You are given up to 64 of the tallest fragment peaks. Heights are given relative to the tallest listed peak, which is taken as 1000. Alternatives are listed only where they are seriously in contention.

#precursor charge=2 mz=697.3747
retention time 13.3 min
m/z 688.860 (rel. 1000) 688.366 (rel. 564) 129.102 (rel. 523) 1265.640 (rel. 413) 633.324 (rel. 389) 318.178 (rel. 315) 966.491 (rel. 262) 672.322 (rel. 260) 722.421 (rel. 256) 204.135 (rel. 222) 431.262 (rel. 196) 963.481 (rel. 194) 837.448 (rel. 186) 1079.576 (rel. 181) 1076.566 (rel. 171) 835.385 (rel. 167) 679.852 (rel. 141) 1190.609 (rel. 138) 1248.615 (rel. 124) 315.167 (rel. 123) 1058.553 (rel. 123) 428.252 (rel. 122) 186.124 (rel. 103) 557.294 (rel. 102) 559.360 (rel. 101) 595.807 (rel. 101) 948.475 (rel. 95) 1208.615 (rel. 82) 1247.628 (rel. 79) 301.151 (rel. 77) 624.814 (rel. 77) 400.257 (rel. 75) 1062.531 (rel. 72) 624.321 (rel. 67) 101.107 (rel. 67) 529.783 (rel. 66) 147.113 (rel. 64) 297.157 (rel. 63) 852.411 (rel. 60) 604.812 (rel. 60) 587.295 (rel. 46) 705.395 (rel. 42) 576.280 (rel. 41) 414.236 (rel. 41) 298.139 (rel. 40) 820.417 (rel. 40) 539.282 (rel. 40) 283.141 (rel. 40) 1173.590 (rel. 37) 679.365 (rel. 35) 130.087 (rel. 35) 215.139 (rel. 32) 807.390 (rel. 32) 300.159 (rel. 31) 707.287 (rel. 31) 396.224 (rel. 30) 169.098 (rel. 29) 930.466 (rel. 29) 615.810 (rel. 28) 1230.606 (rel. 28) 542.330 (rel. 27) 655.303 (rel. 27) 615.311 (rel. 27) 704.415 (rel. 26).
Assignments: 147.11 (y1 +K) | 204.14 (y2 +G) | 318.18 (y3 +N) | 431.26 (y4 +L) | 559.36 (y5 +K) | 722.42 (y6 +Y) | 837.45 (y7 +D) | 966.49 (y8 +E) | 1079.58 (y9 +L) | 1208.62 (y10 +E) | 604.81 (y10++) | 1265.64 (y11 +G) | 633.32 (y11++) | 186.12 (b2 +KG) | 315.17 (b3 +E) | 428.25 (b4 +L) | 557.29 (b5 +E) | 672.32 (b6 +D) | 835.39 (b7 +Y) | 963.48 (b8 +K) | 1076.57 (b9 +L) | 1190.61 (b10 +N) | 595.81 (b10++) | 1247.63 (b11 +G) | 624.32 (b11++) | 129.10 (y1-H2O) | 130.09 (y1-NH3) | 301.15 (y3-NH3) | 414.24 (y4-NH3) | 542.33 (y5-NH3) | 705.40 (y6-NH3) | 820.42 (y7-NH3) | 948.48 (y8-H2O) | 1248.62 (y11-NH3) | 624.81 (y11-NH3++) | 169.10 (b2-NH3) | 297.16 (b3-H2O) | 298.14 (b3-NH3) | 539.28 (b5-H2O) | 1058.55 (b9-H2O) | 529.78 (b9-H2O++) | 1173.59 (b10-NH3) | 587.30 (b10-NH3++) | 1230.61 (b11-NH3) | 615.31 (b11-H2O++) | 615.81 (b11-NH3++) | 101.11 (a1) | 400.26 (a4) | 807.39 (a7) | 688.37 (p-H2O++) | 688.86 (p-NH3++)
Best match: KGELEDYKLNGK (0.99)
PTMs: none
Monoisotopic mass: 1392.7249 Da
Precursor error: +7.1 ppm
Intensity explained: 93%
Observed mass: 1392.735 Da

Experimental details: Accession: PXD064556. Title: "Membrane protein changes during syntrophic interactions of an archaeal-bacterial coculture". The study's record names Nitratidesulfovibrio vulgaris str. Hildenborough and Methanococcus maripaludis S2. Sample conditions: treatment: monoculture; material: whole cells; medium: CCMA medium, anaerobic, 37 °C; time: stationary phase. Protein cleavage by trypsin. The peptide ions were fragmented by HCD; the mass spectrometer was Orbitrap Exploris 480.